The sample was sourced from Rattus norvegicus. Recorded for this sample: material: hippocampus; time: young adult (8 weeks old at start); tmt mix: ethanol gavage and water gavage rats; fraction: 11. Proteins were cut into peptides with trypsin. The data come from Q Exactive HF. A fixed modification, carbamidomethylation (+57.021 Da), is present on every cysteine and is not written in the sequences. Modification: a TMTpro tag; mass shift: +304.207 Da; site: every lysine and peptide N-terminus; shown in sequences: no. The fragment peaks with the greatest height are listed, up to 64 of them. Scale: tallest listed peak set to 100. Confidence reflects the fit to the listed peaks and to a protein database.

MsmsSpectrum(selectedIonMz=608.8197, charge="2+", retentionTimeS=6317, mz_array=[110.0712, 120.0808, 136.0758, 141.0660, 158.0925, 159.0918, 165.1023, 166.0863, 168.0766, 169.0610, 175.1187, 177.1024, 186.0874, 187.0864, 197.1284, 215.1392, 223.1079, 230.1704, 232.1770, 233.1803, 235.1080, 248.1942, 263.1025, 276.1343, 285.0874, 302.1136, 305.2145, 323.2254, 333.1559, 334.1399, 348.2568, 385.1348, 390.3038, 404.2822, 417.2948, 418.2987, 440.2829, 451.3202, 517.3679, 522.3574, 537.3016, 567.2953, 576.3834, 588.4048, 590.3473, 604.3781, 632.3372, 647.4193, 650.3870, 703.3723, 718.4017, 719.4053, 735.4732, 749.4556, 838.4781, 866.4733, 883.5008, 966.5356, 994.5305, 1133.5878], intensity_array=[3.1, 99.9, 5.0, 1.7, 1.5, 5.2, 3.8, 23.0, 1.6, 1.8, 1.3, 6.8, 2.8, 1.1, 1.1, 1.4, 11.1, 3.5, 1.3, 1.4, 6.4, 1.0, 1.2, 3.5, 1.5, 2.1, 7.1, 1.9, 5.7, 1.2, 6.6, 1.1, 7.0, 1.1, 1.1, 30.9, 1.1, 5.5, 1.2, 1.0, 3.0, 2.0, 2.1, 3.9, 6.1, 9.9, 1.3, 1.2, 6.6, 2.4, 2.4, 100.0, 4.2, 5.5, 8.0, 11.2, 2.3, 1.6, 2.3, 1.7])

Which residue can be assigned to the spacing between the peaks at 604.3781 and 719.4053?
The gap amounts to 115.0272; the matching residue is aspartate (D) at residue mass 115.0269.

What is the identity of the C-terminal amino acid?
Phenylalanine, F.

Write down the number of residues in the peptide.
Number of residues: 7.

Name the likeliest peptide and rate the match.
1. LWDFQGF (secure, 98%)

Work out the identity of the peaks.
  120.08 Imm-F
  158.09 internal QG-28
  159.09 Imm-W
  166.09 y1
  186.09 internal QG
  223.11 y2
  235.11 internal DF-28
  263.10 internal DF
  276.13 internal FQ
  302.11 internal WD
  305.21 cleaved tag
  333.16 y3-18
  334.14 y3-17
  390.30 a1
  418.30 b1
  576.38 a2
  604.38 b2
  719.41 b3
  838.48 a4
  866.47 b4
  966.54 a5
  994.53 b5